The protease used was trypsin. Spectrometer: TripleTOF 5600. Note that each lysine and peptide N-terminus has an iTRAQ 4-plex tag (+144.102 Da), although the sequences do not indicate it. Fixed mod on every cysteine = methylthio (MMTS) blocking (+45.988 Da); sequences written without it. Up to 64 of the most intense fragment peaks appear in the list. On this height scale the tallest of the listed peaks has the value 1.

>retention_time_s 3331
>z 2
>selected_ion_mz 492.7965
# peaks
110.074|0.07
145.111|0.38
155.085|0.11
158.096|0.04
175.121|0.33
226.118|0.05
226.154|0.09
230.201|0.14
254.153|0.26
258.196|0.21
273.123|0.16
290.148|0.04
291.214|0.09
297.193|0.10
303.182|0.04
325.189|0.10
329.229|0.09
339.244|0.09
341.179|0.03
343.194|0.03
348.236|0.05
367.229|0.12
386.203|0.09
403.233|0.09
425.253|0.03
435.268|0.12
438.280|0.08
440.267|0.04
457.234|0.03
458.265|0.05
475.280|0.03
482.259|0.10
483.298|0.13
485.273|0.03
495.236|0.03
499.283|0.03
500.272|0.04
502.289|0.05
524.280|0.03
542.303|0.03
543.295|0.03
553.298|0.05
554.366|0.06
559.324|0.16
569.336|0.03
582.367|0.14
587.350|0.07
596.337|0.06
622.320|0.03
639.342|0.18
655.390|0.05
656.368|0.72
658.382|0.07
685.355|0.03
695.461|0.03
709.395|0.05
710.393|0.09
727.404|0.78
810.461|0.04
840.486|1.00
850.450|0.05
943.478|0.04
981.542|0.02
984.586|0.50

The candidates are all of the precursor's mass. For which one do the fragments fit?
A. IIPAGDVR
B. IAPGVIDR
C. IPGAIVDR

B, IAPGVIDR. b and y ions matched in the spectrum: 3 for A, 12 for B and 7 for C.

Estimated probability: 98%
Fragment matches:
| m/z | ion |
|---|---|
| 145.11 | cleaved tag |
| 175.12 | y1 |
| 226.12 | int(APG) |
| 230.20 | a1 |
| 258.20 | b1 |
| 273.12 | y2-17 |
| 290.15 | y2 |
| 325.19 | int(APGV) |
| 329.23 | b2 |
| 386.20 | y3-17 |
| 403.23 | y3 |
| 482.26 | int(PGVID) |
| 483.30 | b4 |
| 485.27 | y4-17 |
| 502.29 | y4 |
| 542.30 | y5-17 |
| 559.32 | y5 |
| 582.37 | b5 |
| 639.34 | y6-17 |
| 656.37 | y6 |
| 695.46 | b6 |
| 709.40 | y7-18 |
| 710.39 | y7-17 |
| 727.40 | y7 |